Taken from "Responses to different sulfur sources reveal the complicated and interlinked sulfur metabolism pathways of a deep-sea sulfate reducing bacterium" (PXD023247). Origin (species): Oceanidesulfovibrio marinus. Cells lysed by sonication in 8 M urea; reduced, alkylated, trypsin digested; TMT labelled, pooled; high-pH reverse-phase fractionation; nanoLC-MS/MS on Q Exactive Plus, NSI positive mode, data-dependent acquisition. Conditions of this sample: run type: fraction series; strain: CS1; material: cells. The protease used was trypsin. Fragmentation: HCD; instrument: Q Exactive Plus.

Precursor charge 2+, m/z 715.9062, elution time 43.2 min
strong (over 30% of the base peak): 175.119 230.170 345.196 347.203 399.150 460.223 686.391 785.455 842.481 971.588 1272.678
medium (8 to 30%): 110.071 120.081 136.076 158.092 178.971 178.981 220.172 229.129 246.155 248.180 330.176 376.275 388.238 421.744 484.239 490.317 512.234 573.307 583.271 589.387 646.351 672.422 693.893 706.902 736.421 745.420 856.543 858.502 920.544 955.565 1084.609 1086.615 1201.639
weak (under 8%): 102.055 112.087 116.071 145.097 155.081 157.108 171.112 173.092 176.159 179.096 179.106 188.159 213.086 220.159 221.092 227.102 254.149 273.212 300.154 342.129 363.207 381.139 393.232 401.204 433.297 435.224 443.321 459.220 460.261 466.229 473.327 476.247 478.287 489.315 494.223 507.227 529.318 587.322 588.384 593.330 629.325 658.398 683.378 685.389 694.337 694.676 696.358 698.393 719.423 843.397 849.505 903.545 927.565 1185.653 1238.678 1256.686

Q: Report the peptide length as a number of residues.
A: Residues: 11.

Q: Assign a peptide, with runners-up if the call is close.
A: (tmt)-DDILVGLETAR
Probability correct: 0.99

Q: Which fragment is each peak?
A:
* 460.223 = b2
* 175.119 = y1
* 971.588 = y9
* 230.170 = whole tag
* 347.203 = y3
* 686.391 = b4
* 785.455 = b5
* 345.196 = b1
* 842.481 = b6
* 646.351 = y6
* 573.307 = b3
* 1086.615 = y10
* 858.502 = y8
* 1084.609 = b8
* 706.902 = precursor-H2O²⁺
* 745.420 = y7
* 955.565 = b7
* 229.129 = y2-NH3
* 158.092 = y1-NH3
* 330.176 = y3-NH3
* 246.155 = y2
* 173.092 = int. TA
* 459.220 = y4-NH3
* 1256.686 = b10
* 112.087 = R-NH3 immonium
* 1185.653 = b9
* 155.081 = int. TA-H2O
* 476.247 = y4
* 157.108 = y1-H2O
* 171.112 = int. GL
* 629.325 = y6-NH3
* 102.055 = E immonium
* 927.565 = a7
* 1238.678 = b10-H2O
* 658.398 = a4
* 145.097 = int. TA-CO
* 300.154 = int. GLE
* 401.204 = int. GLET

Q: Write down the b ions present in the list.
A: b1, b2, b3, b4, b5, b6, b7, b8, b9 and b10.

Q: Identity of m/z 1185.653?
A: The signal at m/z 1185.653 is annotated b9: the first 9 residues (DDILVGLET), charge 1+.

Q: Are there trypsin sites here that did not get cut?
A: It has none.

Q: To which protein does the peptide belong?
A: Tetratricopeptide repeat protein (DQK91_09365, A0A6P1ZHP8), residues 72 to 82.